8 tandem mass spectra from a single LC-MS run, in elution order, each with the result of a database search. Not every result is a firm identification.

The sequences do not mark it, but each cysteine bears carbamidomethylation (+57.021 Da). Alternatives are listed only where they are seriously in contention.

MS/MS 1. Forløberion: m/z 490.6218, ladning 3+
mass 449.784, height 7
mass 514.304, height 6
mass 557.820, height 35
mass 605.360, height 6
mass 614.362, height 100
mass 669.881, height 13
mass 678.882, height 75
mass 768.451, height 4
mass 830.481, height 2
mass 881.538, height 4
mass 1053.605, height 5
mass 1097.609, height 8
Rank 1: IEISELNRVIQR
Estimated confidence: high
Mass error: +5.0 ppm | Matched intensity: 98% | Residues the ladder does not order: L6-R12
Fragment matches: 449.784 y(7)++, 514.304 y(8)++ +E, 557.820 y(9)++ +S, 614.362 y(10)++ +I, 678.882 y(11)++ +E, 768.451 y(6)-NH3+, 881.538 y(7)-NH3+, 1097.609 y(9)-NH3+, 605.360 y(10)-H2O++, 669.881 y(11)-H2O++

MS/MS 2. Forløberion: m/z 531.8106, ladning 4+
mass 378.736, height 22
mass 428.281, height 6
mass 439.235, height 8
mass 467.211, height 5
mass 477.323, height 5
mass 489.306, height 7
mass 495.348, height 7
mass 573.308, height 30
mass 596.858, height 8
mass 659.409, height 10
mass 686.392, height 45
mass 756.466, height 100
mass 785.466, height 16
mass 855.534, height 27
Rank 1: KMVDVLVEQNIVPGIKVDK
Estimated confidence: high
Mass error: +5.1 ppm | Matched intensity: 90% | Residues the ladder does not order: K1-V5, E8-I11, G14-I15, K16-K19
Fragment matches: 489.306 y(4)+, 659.409 y(6)+ +GI, 756.466 y(7)+ +P, 378.736 y(7)++, 855.534 y(8)+ +V, 573.308 b(5)+, 686.392 b(6)+ +L, 785.466 b(7)+ +V, 596.858 y(11)-H2O++

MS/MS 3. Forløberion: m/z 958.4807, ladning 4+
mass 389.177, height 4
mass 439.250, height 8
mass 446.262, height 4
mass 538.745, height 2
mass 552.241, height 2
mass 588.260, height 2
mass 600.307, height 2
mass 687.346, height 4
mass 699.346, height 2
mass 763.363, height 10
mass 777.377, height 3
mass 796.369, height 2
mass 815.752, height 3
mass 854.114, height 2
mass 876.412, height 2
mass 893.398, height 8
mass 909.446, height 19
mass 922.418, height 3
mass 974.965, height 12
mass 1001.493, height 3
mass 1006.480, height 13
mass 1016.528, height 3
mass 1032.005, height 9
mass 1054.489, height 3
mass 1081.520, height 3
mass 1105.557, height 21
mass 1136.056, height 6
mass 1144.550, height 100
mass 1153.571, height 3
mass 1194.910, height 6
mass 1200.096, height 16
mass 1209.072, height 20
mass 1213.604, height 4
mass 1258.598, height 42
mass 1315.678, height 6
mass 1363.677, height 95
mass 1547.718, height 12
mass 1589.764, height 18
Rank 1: YAAISQDSGLVPIVEPEIMLDGEHGIDRTYDVAEK
Estimated confidence: high
Mass error: +5.6 ppm | Matched intensity: 77% | Residues the ladder does not order: Y1-G9, P12-I13, P16-I18, L20-D21, G22-D31, V32-K35
Fragment matches: 446.262 y(4)+, 1589.764 y(14)+, 909.446 y(16)++ +LD, 974.965 y(17)++ +M, 1144.550 y(20)++ +PEI, 763.363 y(20)+++, 1209.072 y(21)++ +E, 1258.598 y(22)++ +V, 1363.677 y(24)++ +PI, 893.398 b(9)+, 1006.480 b(10)+ +L, 1105.557 b(11)+ +V, 1315.678 b(13)+ +PI

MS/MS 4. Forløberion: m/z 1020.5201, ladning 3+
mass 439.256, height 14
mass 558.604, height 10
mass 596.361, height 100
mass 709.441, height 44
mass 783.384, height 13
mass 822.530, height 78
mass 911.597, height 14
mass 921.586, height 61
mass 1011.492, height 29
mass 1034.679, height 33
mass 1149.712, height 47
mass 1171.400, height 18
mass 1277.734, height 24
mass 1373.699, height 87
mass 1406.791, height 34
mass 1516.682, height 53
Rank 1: SQVSGYM(+15.99)GDDDLGKALEGADLVIIPAGVPR
Estimated confidence: high
Mass error: +3.4 ppm | Matched intensity: 67% | Residues the ladder does not order: S1-D11, L12-L16, G18-A19, P25-R30
Fragment matches: 596.361 y(6)+, 709.441 y(7)+ +I, 822.530 y(8)+ +I, 921.586 y(9)+ +V, 1034.679 y(10)+ +L, 1149.712 y(11)+ +D, 1277.734 y(13)+ +GA, 1406.791 y(14)+ +E, 1171.400 b(11)+

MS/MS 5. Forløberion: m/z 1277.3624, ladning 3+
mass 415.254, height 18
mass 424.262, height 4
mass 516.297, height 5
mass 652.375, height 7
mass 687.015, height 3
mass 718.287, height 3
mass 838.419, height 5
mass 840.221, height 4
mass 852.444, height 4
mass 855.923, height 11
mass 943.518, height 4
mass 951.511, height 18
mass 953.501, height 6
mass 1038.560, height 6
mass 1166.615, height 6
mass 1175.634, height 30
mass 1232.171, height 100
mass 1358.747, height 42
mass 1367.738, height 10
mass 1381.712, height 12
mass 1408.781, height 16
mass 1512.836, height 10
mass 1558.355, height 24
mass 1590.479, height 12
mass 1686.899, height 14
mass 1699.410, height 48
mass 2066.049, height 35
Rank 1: VGVAGVMSHISTGGGASLELLEGKVLPGVVALDEATPVTV
Estimated confidence: high
Mass error: +2.8 ppm | Matched intensity: 76% | Residues the ladder does not order: V1-H9, T12-A16, S17-E19, L20-E22, G23-V25, P27-V29, V30-A35, P37-V40
Fragment matches: 415.254 y(4)+, 516.297 y(5)+ +T, 1367.738 y(14)+, 838.419 b(9)+, 951.511 b(10)+ +I, 1038.560 b(11)+ +S, 1381.712 b(16)+, 855.923 b(19)++ +SLE, 2066.049 b(22)+ +LLE, 1175.634 b(25)++ +GKV, 1232.171 b(26)++ +L, 1358.747 b(29)++ +PGV, 1166.615 b(25)-H2O++, 1699.410 b(36)-H2O++

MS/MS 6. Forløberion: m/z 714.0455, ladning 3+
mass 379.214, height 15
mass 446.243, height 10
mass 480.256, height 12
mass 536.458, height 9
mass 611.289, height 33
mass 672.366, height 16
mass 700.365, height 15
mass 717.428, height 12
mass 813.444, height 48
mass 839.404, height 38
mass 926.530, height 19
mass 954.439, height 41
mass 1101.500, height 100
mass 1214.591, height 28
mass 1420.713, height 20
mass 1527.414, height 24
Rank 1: ITKDNGALLIFDEVMTGFR
Estimated confidence: very high
Mass error: +5.2 ppm | Matched intensity: 83% | Residues the ladder does not order: I1-A7, E13-V14, G17-R19
Fragment matches: 379.214 y(3)+ +GFR, 480.256 y(4)+ +T, 611.289 y(5)+ +M, 839.404 y(7)+ +EV, 954.439 y(8)+ +D, 1101.500 y(9)+ +F, 1214.591 y(10)+ +I, 700.365 b(7)+, 813.444 b(8)+ +L, 926.530 b(9)+ +L, 672.366 a(7)+

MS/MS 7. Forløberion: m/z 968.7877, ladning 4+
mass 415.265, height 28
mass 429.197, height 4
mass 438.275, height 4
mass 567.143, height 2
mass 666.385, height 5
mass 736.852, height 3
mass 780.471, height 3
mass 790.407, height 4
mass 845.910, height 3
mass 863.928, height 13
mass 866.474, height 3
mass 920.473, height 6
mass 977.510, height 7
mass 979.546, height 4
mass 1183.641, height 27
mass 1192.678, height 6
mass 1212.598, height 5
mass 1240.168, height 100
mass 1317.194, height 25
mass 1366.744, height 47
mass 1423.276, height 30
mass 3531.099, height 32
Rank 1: VGVAGVM(+15.99)SHISTGGGASLELLEGKVLPGVIALDEAIPVTV
Estimated confidence: low
Fragment matches: 1212.598 b(13)+, 863.928 b(19)++, 920.473 b(20)++ +L, 1183.641 b(25)++, 1240.168 b(26)++ +L, 1317.194 b(28)++ +PG, 1366.744 b(29)++ +V, 1423.276 b(30)++ +I, 790.407 b(18)-H2O++, 429.197 int. ALDE, 438.275 int. PGVIA

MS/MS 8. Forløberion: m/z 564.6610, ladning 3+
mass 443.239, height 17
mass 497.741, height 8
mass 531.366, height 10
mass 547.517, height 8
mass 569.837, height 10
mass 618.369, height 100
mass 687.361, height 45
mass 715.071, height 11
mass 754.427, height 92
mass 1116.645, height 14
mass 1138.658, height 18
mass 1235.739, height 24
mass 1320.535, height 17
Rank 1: ALSGQPPLKLPFPGNR
Estimated confidence: high
Mass error: +5.5 ppm | Matched intensity: 77% | Taxon: Arabidopsis thaliana | Residues the ladder does not order: A1-L2, S3-Q5, P7-L10, P11-F12, P13-R16
Fragment matches: 443.239 y(4)+, 687.361 y(6)+ +PF, 569.837 y(10)++, 1235.739 y(11)+ +P, 618.369 y(11)++, 754.427 y(14)++ +SGQ

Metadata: The biological source of the sample is Arabidopsis thaliana. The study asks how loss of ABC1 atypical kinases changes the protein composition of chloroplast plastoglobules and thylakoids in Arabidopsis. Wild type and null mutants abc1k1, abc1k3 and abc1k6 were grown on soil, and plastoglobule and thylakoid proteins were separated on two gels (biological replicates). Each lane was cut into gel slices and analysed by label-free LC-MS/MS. Thylakoids pelleted from leaf homogenate; plastoglobules released by sonication and floated on sucrose, lyophilized; SDS-PAGE, lanes cut into 7 or 9 slices, in-gel trypsin digestion; label-free nano-LC-MS/MS on Q Exactive. Digestion of the proteins employed trypsin. Spectrometer: Q Exactive.